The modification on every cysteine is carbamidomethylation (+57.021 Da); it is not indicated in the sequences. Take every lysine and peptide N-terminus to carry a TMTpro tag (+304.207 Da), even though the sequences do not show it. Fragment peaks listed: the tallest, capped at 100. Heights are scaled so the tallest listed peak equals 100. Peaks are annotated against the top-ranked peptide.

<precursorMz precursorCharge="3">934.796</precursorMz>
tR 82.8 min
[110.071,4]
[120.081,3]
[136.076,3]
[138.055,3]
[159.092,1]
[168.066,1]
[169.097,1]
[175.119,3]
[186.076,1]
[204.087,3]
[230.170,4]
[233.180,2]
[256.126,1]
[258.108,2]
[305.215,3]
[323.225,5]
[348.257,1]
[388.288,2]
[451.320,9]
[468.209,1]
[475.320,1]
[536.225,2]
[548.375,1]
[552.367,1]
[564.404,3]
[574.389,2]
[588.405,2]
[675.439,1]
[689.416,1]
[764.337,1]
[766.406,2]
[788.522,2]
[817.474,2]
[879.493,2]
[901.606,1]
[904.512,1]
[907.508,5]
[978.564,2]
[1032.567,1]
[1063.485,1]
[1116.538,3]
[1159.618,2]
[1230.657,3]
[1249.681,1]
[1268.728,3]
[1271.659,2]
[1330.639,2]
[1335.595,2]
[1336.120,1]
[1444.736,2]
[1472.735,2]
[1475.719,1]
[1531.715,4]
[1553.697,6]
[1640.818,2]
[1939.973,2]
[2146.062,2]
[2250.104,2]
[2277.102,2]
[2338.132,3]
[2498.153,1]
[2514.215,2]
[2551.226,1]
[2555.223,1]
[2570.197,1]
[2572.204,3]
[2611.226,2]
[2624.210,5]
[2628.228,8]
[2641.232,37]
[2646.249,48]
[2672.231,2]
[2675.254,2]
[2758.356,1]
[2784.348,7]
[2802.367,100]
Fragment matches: 175.119 (y1 +R) | 536.225 (y4 +CNS) | 764.337 (y6 +VE) | 1063.485 (y9 +EAV) | 1330.639 (y12 +PAV) | 1531.715 (y14 +NS) | 2338.132 (y22) | 766.406 (b4) | 879.493 (b5 +L) | 978.564 (b6 +V) | 1271.659 (b9 +VGD[Cation:Na]) | 1472.735 (b11 +NS) | 1640.818 (b13 +PA) | 1939.973 (b16 +VEA) | 2611.226 (b22-NH3) | 1444.736 (a11) | 2802.367 (precursor) | 305.215 (whole tag)
Interpretation: CSTLLVVGDNSPAVEAVVECNSR and a sodium ion in place of a proton (+21.982 Da), position not fixed by the fragments
Estimated confidence: 40%
Neutral mass: 2801.366 Da

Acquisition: Organism: Rattus norvegicus. Sample details: material: hippocampus; time: young adult (8 weeks old at start); tmt mix: ethanol gavage and water gavage rats; fraction: 22. The protease used was trypsin. Acquired on Q Exactive HF.